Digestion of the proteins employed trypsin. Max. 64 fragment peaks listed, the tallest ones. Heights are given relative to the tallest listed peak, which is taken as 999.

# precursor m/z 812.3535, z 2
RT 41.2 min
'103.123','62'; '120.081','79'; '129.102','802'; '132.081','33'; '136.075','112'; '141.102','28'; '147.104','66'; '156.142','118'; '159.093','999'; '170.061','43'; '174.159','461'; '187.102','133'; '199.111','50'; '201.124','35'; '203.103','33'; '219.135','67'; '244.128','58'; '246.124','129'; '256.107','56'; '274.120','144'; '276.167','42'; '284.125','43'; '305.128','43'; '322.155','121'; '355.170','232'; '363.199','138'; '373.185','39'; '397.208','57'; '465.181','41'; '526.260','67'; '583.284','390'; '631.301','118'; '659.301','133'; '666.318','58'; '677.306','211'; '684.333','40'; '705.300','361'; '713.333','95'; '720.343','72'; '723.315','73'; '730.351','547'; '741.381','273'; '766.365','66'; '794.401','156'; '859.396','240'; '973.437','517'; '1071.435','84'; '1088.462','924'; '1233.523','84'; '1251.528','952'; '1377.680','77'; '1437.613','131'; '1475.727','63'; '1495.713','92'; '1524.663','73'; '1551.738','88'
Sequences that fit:
1. VSWYDNEFGYSTR: 0.99
Mods: none
Theoretical neutral mass: 1622.7001 Da
Error: -4.7 ppm
Matched intensity: 56%
Backbone bonds with an ion: 10 of 12
Cleavage: one end was not made by the enzyme
Ion assignments: imm F (120.081), imm Y (136.075), imm W (159.093), internal-SW-CO (246.124), internal-SW-H2O (256.107), internal-SW (274.120), y2 (276.167), y3 (363.199), b3 (373.185), y4 (526.260), y5 (583.284), y6-NH3 (713.333), y6 (730.351), y7 (859.396), y8 (973.437), y9-NH3 (1071.435), y9 (1088.462), y10-H2O (1233.523), y10 (1251.528), y11 (1437.613)